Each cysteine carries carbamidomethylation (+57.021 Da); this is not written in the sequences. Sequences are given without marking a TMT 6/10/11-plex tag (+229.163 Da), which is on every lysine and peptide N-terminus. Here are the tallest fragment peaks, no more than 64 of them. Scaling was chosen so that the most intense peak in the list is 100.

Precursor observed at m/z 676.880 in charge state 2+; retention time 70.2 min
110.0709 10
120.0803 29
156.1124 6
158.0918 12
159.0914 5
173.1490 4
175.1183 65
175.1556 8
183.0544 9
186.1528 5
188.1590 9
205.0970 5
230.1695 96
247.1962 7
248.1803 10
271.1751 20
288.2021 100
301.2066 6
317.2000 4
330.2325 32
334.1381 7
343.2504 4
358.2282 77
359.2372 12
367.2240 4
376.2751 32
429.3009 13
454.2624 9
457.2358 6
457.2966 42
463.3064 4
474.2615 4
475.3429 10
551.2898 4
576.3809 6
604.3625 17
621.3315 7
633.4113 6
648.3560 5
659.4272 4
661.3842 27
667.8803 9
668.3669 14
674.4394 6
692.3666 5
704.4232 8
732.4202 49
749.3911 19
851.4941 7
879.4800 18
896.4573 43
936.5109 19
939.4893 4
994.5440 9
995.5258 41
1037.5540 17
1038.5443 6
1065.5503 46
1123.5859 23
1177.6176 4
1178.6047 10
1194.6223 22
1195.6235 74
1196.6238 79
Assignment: QVFGAFGEIR
Probability correct: 99%
Monoisotopic mass: 1351.7451 Da | From protein: A-kinase anchoring protein 17A (Akap17a, A0AAA9WW07) | Organism: Mus musculus | Precursor neutral mass: 1351.745 Da
Peak identities:
288.20: y2
230.17: tag ion
358.23: b1
175.12: y1
732.42: b5
1065.55: b8
896.46: y8
457.30: b2
995.53: y9
330.23: a1
120.08: imm. F
661.38: b4
271.18: y2-NH3
936.51: b7
749.39: y7
879.48: b6
604.36: b3
1037.55: a8
668.37: prec-NH3^2
429.30: a2
158.09: y1-NH3
704.42: a5
334.14: int(FGE)
851.49: a6
621.33: y5
457.24: y4-NH3
205.10: int(FG)
692.37: y6
474.26: y4

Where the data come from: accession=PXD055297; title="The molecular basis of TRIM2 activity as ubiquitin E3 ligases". The study covers Homo sapiens and Mus musculus. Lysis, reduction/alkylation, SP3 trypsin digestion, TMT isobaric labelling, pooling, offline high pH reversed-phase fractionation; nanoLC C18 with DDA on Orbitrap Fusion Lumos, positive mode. Recorded for this sample: method: TMT isobaric labelling, high pH reversed-phase fractionation, nanoLC-MS/MS DDA; fraction: fraction 3. Digest: trypsin. Fragmentation by HCD.